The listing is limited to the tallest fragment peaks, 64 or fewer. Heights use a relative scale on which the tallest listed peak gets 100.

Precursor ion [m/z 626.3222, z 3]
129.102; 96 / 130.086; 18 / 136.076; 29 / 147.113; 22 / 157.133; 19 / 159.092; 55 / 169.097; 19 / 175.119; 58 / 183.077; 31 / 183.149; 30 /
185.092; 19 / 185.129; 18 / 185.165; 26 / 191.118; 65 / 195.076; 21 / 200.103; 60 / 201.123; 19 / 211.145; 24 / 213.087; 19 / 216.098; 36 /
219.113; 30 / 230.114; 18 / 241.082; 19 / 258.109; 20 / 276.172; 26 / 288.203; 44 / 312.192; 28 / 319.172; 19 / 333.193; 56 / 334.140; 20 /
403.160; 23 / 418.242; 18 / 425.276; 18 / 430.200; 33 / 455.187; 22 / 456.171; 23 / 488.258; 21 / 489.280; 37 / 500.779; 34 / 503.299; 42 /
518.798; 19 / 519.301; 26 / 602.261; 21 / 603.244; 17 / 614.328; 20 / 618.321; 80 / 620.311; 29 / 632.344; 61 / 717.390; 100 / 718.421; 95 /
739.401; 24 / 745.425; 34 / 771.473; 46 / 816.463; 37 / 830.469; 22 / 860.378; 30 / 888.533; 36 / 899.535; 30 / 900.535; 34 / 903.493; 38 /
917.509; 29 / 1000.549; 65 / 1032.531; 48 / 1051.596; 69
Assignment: QESQFKEPSALEGLWK (0.99)
Modifications: none
Mass error: +4.3 ppm
Bond coverage: 9 of 15
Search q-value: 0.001
Species: Myxococcus xanthus
Precursor neutral mass: 1875.945 Da
Residues the ladder does not order: Q1-E2, S3-E7, G13-L14
Labelled peaks:
129.10: y1-H2O
1000.55: y9
632.34: y5
333.19: y2
159.09: immonium W
503.30: y4
903.49: y8
816.46: y7
745.43: y6
500.78: y9^2
430.20: b7-H2O^2
860.38: b7-NH3
620.31: prec-H2O^3
456.17: b4-NH3
147.11: y1
455.19: b4-H2O
602.26: b5-H2O
258.11: b2
614.33: y5-H2O
241.08: b2-NH3
230.11: a2
130.09: y1-NH3
603.24: b5-NH3

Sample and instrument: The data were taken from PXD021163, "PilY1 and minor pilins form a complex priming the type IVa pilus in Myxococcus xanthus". Derived from Myxococcus xanthus DK 1622. Sample conditions: strain: DK1622 derivative. The enzyme used for digestion was trypsin. For these measurements the instrument was Q Exactive.